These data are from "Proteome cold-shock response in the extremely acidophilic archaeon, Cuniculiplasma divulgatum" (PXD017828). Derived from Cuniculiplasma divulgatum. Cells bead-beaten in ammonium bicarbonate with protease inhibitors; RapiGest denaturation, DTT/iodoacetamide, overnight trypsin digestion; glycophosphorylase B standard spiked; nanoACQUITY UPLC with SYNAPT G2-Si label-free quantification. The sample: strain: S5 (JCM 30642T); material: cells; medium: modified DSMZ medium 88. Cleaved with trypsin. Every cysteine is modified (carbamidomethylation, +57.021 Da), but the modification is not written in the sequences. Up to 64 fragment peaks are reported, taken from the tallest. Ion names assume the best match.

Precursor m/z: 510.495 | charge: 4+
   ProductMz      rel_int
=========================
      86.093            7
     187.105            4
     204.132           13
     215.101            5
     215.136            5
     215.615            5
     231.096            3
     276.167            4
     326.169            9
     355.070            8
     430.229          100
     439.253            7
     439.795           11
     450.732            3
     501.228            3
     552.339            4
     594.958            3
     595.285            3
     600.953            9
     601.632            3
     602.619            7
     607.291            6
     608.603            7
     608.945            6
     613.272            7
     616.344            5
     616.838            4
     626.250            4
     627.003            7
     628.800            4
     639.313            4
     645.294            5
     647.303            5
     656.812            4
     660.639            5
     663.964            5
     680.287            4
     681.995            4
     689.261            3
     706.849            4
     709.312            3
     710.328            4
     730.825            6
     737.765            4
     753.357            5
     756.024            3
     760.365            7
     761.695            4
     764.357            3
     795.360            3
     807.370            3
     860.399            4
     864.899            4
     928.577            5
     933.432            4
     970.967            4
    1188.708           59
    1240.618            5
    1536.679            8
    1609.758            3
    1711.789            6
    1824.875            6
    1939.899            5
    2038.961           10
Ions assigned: -
Match: unknown
Precursor neutral mass: 2037.951 Da